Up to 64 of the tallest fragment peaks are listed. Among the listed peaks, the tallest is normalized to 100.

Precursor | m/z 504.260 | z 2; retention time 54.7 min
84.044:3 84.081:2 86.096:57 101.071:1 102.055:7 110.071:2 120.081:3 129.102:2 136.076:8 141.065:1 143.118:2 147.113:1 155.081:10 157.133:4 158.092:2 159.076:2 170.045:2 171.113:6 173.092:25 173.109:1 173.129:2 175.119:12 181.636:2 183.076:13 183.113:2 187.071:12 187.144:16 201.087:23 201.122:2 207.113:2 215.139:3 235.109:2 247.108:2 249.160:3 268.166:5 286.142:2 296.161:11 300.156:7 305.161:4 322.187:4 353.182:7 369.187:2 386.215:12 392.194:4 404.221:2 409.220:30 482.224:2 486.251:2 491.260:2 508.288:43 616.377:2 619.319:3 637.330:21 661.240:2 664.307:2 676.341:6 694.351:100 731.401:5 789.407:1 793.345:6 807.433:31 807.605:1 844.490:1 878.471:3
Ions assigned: 84.044 [imm E-H2O], 86.096 [imm L/I], 102.055 [a1], 120.081 [imm F], 143.118 [LG-CO internal], 158.092 [y1-NH3], 159.076 [GE-CO internal], 171.113 [LG internal], 173.092 [a2], 175.119 [y1], 183.076 [b2-H2O], 187.071 [GE internal], 201.087 [b2], 207.113 [SF-CO internal], 235.109 [SF internal], 286.142 [GEV internal], 296.161 [b3-H2O], 300.156 [LGE internal], 305.161 [y2-NH3], 322.187 [y2], 353.182 [b4-H2O], 392.194 [y3-NH3], 404.221 [y7 2+], 409.220 [y3], 482.224 [b5-H2O], 491.260 [y4-NH3], 508.288 [y4], 619.319 [y5-H2O], 637.330 [y5], 676.341 [y6-H2O], 694.351 [y6], 807.433 [y7], 878.471 [y8]
Peptide call: EALGEVSFR
Estimated probability: 99%
Modifications: none; Molecular formula: C44H70N12O15; Explained intensity: 81%; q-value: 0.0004; Protein match: Fe-S cluster assembly factor HCF101, chloroplastic (HCF101, Q6STH5); Location: 112-120; Taxon: Arabidopsis thaliana; Specificity: one end was not made by the enzyme; Order not fixed by the main ion series: none

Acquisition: The origin of the sample is Arabidopsis thaliana. Immunoprecipitation of tagged DCS proteins, on-bead Lys-C/trypsin digestion, StageTip cleanup; Easy-nLC 1200 with a 35 cm C18 column, 75 min gradient; Orbitrap Eclipse DDA with HCD fragmentation and ion-trap MS2. Conditions of this sample: genotype: DCS2 overexpression (YFP tag); treatment: immunoprecipitation bait DCS2 (YFP tag). Proteins were digested with trypsin. Ion dissociation was performed by HCD.